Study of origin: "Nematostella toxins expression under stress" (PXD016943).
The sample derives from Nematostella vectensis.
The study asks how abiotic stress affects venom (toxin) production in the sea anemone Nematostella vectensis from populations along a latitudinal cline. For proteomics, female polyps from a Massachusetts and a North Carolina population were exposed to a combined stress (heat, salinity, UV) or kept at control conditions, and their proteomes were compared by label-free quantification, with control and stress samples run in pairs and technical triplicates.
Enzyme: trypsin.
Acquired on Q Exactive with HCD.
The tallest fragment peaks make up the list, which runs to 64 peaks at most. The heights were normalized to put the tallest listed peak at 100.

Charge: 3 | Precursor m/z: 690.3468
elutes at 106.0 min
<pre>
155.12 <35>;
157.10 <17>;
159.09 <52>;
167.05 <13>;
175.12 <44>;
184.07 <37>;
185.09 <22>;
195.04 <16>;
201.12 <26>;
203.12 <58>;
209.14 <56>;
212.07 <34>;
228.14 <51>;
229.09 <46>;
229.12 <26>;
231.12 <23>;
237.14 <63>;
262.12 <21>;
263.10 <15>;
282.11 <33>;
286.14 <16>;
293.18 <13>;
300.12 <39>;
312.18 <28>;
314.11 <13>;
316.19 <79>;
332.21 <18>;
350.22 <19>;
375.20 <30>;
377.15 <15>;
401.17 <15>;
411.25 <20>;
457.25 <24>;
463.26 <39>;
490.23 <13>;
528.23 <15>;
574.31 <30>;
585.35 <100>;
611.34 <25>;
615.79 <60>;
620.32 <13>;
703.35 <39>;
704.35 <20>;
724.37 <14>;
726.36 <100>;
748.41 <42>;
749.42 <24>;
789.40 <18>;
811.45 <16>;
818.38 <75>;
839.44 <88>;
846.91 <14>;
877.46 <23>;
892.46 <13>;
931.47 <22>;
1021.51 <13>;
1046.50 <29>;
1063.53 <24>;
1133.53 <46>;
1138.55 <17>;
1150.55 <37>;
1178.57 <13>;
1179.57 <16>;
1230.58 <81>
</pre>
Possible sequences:
* HVINFDLPSDIDEYVHR: confident
Modifications: none; Molecular formula: C93H137N25O29; Monoisotopic mass: 2068.0014 Da; Mass error: +8.3 ppm; Matched intensity: 57%; Bonds covered: 14 of 16; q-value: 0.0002; Source protein: RNA helicase (NEMVEDRAFT_v1g782, A7T8H9); Residues: 539-555; Organism: Nematostella vectensis
Assignments:
* 175.12 = y1
* 312.18 = y2
* 411.25 = y3
* 574.31 = y4
* 703.35 = y5
* 818.38 = y6
* 931.47 = y7
* 1046.50 = y8
* 1133.53 = y9
* 1230.58 = y10
* 615.79 = y10 2+
* 237.14 = b2
* 350.22 = b3
* 611.34 = b5
* 726.36 = b6
* 839.44 = b7
* 1138.55 = b10
* 332.21 = b3-H2O
* 209.14 = a2
* 811.45 = a7
* 157.10 = int PS-CO
* 185.09 = int PS
* 201.12 = int DL-CO
* 228.14 = int IN
* 229.12 = int DL
* 262.12 = int NF
* 263.10 = int FD
* 282.11 = int PSD-H2O
* 300.12 = int PSD
* 375.20 = int INF
* 377.15 = int NFD
* 490.23 = int INFD
* 528.23 = int PSDID